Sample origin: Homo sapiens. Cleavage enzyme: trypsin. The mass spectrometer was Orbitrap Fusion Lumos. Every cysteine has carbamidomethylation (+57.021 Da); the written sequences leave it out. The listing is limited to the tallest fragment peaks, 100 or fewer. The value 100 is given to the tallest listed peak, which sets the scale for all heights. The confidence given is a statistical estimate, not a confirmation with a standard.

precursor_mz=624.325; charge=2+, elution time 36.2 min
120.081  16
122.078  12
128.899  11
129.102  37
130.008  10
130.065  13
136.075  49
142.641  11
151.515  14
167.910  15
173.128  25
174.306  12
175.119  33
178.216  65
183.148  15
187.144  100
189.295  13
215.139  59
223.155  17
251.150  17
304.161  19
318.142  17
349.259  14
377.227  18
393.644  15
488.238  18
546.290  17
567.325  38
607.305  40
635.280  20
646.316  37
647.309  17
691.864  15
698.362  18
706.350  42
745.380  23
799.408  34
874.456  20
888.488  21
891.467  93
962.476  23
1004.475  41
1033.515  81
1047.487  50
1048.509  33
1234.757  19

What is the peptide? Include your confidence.
TLAYTMPSHVK
Posterior probability: 99%

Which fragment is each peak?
{"187.144": "a2", "1033.515": "y9", "215.139": "b2", "136.075": "imm Y", "567.325": "y5", "129.102": "y1-H2O", "799.408": "y7", "962.476": "y8", "698.362": "y6"}

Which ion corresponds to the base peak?
The m/z 187.144 peak is a2, meaning the first 2 residues (TL), charge 1+, minus CO.

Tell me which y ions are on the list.
y5, y6, y7, y8 and y9.